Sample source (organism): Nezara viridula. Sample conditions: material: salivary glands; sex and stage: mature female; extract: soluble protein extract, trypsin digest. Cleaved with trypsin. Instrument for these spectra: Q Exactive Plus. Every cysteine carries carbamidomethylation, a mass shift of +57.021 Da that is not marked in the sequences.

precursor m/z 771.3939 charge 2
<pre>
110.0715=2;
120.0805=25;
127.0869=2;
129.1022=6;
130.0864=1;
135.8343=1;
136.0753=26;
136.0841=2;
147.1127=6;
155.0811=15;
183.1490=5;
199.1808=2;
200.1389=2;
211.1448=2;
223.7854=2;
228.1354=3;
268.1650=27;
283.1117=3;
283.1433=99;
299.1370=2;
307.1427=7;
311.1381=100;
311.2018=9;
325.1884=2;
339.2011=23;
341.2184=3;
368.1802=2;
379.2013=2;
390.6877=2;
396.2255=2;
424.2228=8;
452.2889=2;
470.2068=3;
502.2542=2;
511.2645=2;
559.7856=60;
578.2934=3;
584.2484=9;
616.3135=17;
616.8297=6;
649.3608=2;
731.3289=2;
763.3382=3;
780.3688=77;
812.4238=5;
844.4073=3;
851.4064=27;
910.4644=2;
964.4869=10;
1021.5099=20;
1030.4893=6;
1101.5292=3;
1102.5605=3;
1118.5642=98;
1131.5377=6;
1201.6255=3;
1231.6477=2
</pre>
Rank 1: FYLPGLAPVNYCK
Confidence: high
Other candidates: n/a
Modified residues: only the fixed ones | Molecular formula: C74H108N16O18S | Precursor error: -1.0 ppm | Explained intensity: 87% | Bonds covered: 10 of 12 | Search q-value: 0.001 | Organism: Nezara viridula | Precursor neutral mass: 1540.773 Da | Cleavage: one end was not made by the enzyme | Residues the ladder does not order: F1-Y2, P8-V9
Matched peaks:
147.1127: y1+
307.1427: y2+
470.2068: y3+
584.2484: y4+
780.3688: y6+
390.6877: y6++
851.4064: y7+
964.4869: y8+
1021.5099: y9+
511.2645: y9++
1118.5642: y10+
559.7856: y10++
1231.6477: y11+
311.1381: b2+
424.2228: b3+
578.2934: b5+
129.1022: y1-H2O+
130.0864: y1-NH3+
763.3382: y6-NH3+
1101.5292: y10-NH3+
283.1433: a2+
396.2255: a3+
127.0869: PG-CO internal
155.0811: PG internal
183.1490: LP-CO internal
211.1448: LP internal
268.1650: LPG internal
339.2011: PGLA internal
120.0805: F immonium
136.0753: Y immonium